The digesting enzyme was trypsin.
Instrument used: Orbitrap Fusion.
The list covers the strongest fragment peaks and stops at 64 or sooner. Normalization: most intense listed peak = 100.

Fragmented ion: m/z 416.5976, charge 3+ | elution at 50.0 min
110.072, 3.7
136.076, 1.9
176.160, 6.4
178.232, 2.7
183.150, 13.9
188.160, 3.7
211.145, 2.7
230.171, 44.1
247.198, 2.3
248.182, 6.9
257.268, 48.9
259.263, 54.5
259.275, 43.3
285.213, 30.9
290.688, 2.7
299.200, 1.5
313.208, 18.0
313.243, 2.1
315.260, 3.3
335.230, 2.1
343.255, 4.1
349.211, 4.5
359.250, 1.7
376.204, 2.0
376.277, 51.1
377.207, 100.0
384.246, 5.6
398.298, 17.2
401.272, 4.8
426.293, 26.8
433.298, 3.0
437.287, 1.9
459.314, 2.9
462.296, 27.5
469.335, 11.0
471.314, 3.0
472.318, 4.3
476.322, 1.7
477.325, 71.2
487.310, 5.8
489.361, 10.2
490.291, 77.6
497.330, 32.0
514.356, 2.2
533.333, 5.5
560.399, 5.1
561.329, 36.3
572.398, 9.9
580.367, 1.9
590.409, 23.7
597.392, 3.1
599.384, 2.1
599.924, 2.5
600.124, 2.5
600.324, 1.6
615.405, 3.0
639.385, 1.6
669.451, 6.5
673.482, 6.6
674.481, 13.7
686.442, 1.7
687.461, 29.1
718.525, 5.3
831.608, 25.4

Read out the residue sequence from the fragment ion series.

In neutral form, the 3+ precursor at m/z 416.5976 has a mass of 1246.771 Da.

Reading the y ions from the C-terminus, with water plus a proton (19.018) as the start:
y1 376.277: +357.259 = K(+229.16)
y2 477.325: +101.048 = T
y3 590.409: +113.084 = L/I
y4 687.461: +97.052 = P
MH+ - last y ion: 560.32 = a stretch of undetermined residues

From the N-terminus, the b series, with one proton (1.007) as its origin:
b1 377.207: +376.200 = M(+15.99) with the terminal +229.16
b2 490.291: +113.084 = L/I
b3 561.329: +71.038 = A

Peptide: [TMT6plex]-M[Oxidation]LAPLTK[TMT6plex] | calculated mass: 1246.772 Da. Caveat: nothing in these steps tells L from I.

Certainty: confident, 99%
Marked peaks:
- 183.150: internal PL-CO
- 211.145: internal PL
- 230.171: intact tag
- 335.230: y(4)-H2O++
- 349.211: a(1)
- 359.250: y(1)-NH3
- 376.277: y(1)
- 377.207: b(1)
- 426.293: b(2)-CH4SO
- 459.314: y(2)-H2O
- 462.296: a(2)
- 477.325: y(2)
- 490.291: b(2)
- 497.330: b(3)-CH4SO
- 533.333: a(3)
- 561.329: b(3)
- 572.398: y(3)-H2O
- 590.409: y(3)
- 669.451: y(4)-H2O
- 687.461: y(4)